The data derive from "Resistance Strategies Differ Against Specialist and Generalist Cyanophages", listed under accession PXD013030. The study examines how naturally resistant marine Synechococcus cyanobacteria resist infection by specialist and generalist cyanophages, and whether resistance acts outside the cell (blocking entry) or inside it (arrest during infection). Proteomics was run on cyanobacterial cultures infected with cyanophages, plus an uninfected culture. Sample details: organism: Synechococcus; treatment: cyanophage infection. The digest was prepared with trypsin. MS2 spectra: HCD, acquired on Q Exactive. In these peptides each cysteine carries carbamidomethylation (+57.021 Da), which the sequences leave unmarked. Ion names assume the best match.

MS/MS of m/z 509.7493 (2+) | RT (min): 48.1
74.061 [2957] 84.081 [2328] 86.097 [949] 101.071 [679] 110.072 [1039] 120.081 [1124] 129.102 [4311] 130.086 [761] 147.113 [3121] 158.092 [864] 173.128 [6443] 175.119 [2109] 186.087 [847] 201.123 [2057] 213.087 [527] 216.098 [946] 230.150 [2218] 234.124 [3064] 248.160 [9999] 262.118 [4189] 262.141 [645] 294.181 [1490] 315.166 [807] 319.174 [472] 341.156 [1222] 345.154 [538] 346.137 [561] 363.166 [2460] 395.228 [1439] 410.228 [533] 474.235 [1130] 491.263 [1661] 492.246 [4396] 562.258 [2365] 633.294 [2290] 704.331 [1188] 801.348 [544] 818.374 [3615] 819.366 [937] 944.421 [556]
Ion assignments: 173.128 (a2), 818.374 (y9), 74.061 (a1), 562.258 (y6), 633.294 (y7), 175.119 (y1), 201.123 (b2), 704.331 (y8), 158.092 (y1-NH3), 186.087 (int(AGG)), 315.166 (b3), 801.348 (y9-NH3), 319.174 (y3)
Proposed peptides:
1. TVNAAGGEGSR	99%
Modified residues: none | Calculated mass: 1017.4839 Da | Mass error: +0.1 ppm | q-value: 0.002 | Cleavage: one end was not made by the enzyme | Order not shown by the fragments: T1-V2, G6-E8, G9-S10